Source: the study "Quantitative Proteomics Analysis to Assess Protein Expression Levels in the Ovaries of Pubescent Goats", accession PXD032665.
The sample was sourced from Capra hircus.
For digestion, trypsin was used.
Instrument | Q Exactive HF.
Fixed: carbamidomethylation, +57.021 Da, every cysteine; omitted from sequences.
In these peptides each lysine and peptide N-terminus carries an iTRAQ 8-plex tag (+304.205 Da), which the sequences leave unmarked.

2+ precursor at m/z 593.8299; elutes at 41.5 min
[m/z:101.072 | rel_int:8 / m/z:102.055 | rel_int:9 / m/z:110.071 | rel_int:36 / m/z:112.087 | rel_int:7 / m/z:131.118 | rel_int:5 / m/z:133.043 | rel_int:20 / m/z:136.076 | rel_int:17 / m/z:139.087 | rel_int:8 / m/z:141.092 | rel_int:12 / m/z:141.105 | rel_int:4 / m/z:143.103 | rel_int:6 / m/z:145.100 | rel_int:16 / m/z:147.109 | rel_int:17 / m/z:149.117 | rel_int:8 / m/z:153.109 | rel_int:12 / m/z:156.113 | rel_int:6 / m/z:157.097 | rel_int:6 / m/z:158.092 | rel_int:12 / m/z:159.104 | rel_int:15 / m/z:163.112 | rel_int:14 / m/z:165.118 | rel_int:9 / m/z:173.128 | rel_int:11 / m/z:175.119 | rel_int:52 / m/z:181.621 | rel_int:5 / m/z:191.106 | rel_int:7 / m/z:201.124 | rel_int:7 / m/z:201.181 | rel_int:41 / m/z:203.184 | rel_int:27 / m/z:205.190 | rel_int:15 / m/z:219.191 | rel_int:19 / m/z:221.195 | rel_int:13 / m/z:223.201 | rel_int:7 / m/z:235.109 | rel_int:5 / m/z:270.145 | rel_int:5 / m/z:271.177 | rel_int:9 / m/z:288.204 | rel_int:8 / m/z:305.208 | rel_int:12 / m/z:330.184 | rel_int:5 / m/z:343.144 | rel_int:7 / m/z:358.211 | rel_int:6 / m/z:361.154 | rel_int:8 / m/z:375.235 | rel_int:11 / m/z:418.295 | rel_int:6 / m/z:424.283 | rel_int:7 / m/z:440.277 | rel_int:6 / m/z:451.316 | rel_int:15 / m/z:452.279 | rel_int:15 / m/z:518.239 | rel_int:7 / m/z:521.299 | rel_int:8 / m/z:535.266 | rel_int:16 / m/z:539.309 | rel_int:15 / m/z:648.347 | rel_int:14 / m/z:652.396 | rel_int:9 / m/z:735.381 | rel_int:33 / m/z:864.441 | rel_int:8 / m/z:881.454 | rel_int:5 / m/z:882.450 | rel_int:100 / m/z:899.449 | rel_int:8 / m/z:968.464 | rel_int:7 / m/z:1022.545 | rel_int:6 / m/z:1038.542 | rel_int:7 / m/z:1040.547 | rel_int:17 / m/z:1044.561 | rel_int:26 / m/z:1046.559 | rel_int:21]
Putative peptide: FSLCSIR
Estimated confidence: 99%
Mods: only the fixed ones
Formula: C45[13C]7H87N14[15N]O14S
Error: -2.6 ppm
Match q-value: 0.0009
Protein: Disintegrin and metalloproteinase domain-containing protein 10 (ADAM10, A0A452DUH9)
Species: Capra hircus
Measured neutral mass: 1185.645 Da
Order not fixed by the main ion series: none
Fragment ions: {"y1": 175.119, "y6": 735.381, "Imm-C(cam)": 133.043, "y4": 535.266, "b1": 452.279, "b2": 539.309, "y5": 648.347, "y1-NH3": 158.092, "y3": 375.235, "y2-NH3": 271.177, "b3": 652.396, "b2-H2O": 521.299, "y2": 288.204, "int SLC": 361.154, "b5": 899.449, "y4-NH3": 518.239, "Imm-R-NH3": 112.087, "a1": 424.283, "int SLC-H2O": 343.144, "y3-NH3": 358.211, "b5-H2O": 881.454}